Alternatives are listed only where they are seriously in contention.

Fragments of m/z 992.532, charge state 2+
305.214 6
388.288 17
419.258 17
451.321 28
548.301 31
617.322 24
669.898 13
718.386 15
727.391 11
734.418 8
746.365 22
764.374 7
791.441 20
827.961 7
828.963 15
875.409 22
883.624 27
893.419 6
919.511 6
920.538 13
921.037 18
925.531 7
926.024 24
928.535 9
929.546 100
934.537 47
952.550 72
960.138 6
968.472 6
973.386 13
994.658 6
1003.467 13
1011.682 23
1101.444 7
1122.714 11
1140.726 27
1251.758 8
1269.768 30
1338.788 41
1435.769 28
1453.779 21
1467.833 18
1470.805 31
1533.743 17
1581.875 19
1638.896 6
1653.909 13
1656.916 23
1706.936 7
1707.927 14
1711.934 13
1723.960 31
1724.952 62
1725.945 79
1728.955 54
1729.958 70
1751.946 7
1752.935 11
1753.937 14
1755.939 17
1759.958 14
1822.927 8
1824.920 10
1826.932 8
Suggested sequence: [+304.2071]-NES[+79.9663]EEQK[+304.2071]K[+304.2071] (confidence 0.99)
Chemical formula: C63[13C]21H142N15[15N]6O30P
Explained intensity: 33%
Protein's organism: Plasmodium falciparum
Annotated peaks: y1+ = 451.321, y2+ = 883.624, y3+ = 1011.682, y4+ = 1140.726, y5+ = 1269.768, b1+ = 419.258, b2+ = 548.301, b5+ = 973.386, b6+ = 1101.444, b7+ = 1533.743, y3-NH3+ = 994.658, y4-H2O+ = 1122.714, y5-H2O+ = 1251.758, y6-H3PO4+ = 1338.788, y6-H3PO4++ = 669.898, y7-H3PO4+ = 1467.833, y7-H3PO4++ = 734.418, b3-H3PO4+ = 617.322, b4-H3PO4+ = 746.365, b5-H3PO4+ = 875.409, b6-H3PO4+ = 1003.467, b7-H3PO4+ = 1435.769, b7-H3PO4++ = 718.386, intact tag = 305.214

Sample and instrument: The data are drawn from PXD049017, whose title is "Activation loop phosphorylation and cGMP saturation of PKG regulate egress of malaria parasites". The sample comes from Plasmodium falciparum 3D7. Sample conditions: strain: 3D7; material: schizonts; treatment: compound 2 for 2 h then washout for 15 min; extract: phosphopeptides (SMOAC TiO2 and Fe-NTA), high pH reversed-phase fraction; tmt mix: PKG-GFP control, pkg T695A and pkg T695E lines (rapamycin treated), 3 biological x 2 technical replicates; fraction: 4. Protein digestion was performed with trypsin. Mass spectrometer: Orbitrap Eclipse. Fragmentation method: CID.